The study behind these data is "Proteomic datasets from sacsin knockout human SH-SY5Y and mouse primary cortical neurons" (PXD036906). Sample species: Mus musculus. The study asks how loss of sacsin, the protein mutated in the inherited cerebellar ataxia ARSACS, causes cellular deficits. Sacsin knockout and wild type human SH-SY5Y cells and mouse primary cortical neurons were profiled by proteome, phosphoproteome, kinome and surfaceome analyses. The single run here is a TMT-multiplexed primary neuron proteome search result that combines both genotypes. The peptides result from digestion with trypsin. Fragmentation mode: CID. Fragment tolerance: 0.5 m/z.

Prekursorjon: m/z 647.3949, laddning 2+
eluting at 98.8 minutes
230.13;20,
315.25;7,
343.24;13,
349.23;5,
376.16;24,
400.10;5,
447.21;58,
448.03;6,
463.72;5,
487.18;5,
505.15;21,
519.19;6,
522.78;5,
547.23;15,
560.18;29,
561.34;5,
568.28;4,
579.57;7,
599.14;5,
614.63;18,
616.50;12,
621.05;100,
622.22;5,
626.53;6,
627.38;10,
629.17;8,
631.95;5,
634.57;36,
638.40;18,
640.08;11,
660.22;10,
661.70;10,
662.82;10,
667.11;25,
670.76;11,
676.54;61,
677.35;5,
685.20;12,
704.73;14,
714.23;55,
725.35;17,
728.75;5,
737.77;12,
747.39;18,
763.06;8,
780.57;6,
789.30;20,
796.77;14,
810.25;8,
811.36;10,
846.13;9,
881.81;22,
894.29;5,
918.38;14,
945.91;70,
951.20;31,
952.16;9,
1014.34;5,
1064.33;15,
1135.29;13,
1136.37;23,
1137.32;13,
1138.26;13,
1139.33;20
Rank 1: [+229.1629]-LGFLEEK[+229.1629]
Estimated probability: 0.99
Formula: C55[13C]8H102N10[15N]2O16
Calculated monoisotopic mass: 1292.7746 Da
Precursor mass error: +0.5 ppm
Explained intensity: 24%
Backbone bonds with an ion: 6 of 6
Protein's organism: Mus musculus
Observed mass: 1292.775 Da
Peak assignments:
315.25 → a1
343.24 → b1
376.16 → y1
400.10 → b2
487.18 → y2-18
505.15 → y2
519.19 → a3
547.23 → b3
634.57 → y3
638.40 → precursor-18^2+
660.22 → b4
747.39 → y4
789.30 → b5
894.29 → y5
918.38 → b6
951.20 → y6
952.16 → y6 13C